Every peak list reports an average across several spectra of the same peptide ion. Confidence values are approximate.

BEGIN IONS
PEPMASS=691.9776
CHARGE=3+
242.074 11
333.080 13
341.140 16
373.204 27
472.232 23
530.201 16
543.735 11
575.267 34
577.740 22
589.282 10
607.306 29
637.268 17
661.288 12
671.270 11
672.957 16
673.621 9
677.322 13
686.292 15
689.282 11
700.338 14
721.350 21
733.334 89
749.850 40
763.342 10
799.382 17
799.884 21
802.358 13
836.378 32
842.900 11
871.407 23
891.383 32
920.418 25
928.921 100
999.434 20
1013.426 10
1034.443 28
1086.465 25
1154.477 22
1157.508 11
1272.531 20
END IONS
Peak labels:
373.204 y3 +PEK
607.306 y5 +PH
721.350 y6 +N
836.378 y7 +D
999.434 y8 +Y
1086.465 y9 +S
543.735 y9^2
1157.508 y10 +A
1272.531 y11 +D
749.850 y13^2 +LL
799.382 y14^2 +V
842.900 y15^2 +S
871.407 y16^2 +G
928.921 y17^2 +D
672.957 y18^3 +C(+57.02)
333.080 b3 +GC(+57.02)D
689.282 b7
802.358 b8 +L
920.418 y17-NH3^2
671.270 b7-H2O
661.288 a7
686.292 p-NH3^3
799.884 y14^2 M+1
What it could be:
1) GC(+57.02)DGSVLLDASYDNPHPEK (99%)
Mods: carbamidomethylation on C2 | Explained intensity: 58% | Bonds covered: 15 of 18

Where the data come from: Organism(s): Zea mays. Fragmentation = CID.